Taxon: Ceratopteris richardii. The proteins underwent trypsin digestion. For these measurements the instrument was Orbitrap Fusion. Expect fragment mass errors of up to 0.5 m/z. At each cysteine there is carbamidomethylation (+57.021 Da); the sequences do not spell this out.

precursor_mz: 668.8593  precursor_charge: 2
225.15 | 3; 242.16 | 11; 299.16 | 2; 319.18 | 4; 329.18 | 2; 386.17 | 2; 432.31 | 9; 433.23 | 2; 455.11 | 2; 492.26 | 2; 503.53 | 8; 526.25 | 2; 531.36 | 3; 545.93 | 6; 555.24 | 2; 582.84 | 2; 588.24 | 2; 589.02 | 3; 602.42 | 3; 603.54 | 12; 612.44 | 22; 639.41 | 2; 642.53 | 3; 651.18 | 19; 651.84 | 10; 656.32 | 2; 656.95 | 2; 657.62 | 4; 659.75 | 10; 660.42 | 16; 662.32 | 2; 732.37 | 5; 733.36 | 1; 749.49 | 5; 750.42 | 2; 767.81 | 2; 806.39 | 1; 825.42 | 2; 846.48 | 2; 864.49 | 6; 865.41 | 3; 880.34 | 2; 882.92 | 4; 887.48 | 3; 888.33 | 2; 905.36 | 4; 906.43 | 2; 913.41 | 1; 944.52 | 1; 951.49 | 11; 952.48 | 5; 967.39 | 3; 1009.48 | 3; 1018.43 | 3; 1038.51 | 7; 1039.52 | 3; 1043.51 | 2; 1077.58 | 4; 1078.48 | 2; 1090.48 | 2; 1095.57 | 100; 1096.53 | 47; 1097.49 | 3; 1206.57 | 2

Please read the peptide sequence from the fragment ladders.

Converting the precursor at m/z 668.8593 (2+) to neutral mass gives 1335.704 Da.

y-ion series, C-terminus onward, starting at 19.018 (water plus a proton):
y 319.18: +300.16 = a gap that may be H + Y, or N + W (this step gives no order)
y 432.31: +113.13 = L/I
y 531.36: +99.05 = V
y 602.42: +71.06 = A
y 749.49: +147.07 = F
y 864.49: +115.00 = D
y 951.49: +87.00 = S
y 1038.51: +87.02 = S
y 1095.57: +57.06 = G
Taking the last y ion from MH+ leaves 241.14 = a gap that may be K/Q + L/I (this step gives no order)

b series from the N-terminal end, starting value H+ (1.007):
b2 242.16: +241.15 = a gap that may be K/Q + L/I (this step gives no order)
b 588.24: +346.08 = a gap that may be C(+57.02) + W (this step gives no order)
b 806.39: +218.15 = a gap that may be A + F, or A + M(+15.99), or M + S (this step gives no order)
b 905.36: +98.97 = V
b 1018.43: +113.07 = L/I
The gap from the last b ion to the whole peptide (MH+, less water) is 300.27, which corresponds to a gap that may be H + Y, or N + W (this step gives no order)

These steps get as far as [241.15 Da]GSSDFAVL[300.16 Da], leaving the gaps open. L = Leu or Ile.

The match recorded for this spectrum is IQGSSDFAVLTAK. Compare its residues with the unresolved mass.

Gap 241.15 -> IQ (241.143)
Gap 300.16 -> TAK (300.180)
The whole peptide comes to 1335.703 Da, against 1335.704 measured.

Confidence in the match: very high, 99%
What each peak is:
ion	m/z
b2-NH3	225.15
b2	242.16
y3	319.18
y4	432.31
y4 13C	433.23
y5	531.36
b6	588.24
y6	602.42
y12-H2O^2	603.54
y12^2	612.44
p-H2O^2	659.75
y7-NH3	732.37
y7-NH3 13C	733.36
y7	749.49
y7 13C	750.42
b8	806.39
y8	864.49
y8 13C	865.41
b9-H2O	887.48
b9	905.36
b9 13C	906.43
y9	951.49
y9 13C	952.48
b10	1018.43
y10	1038.51
y10 13C	1039.52
y11-H2O	1077.58
y11	1095.57
y11 13C	1096.53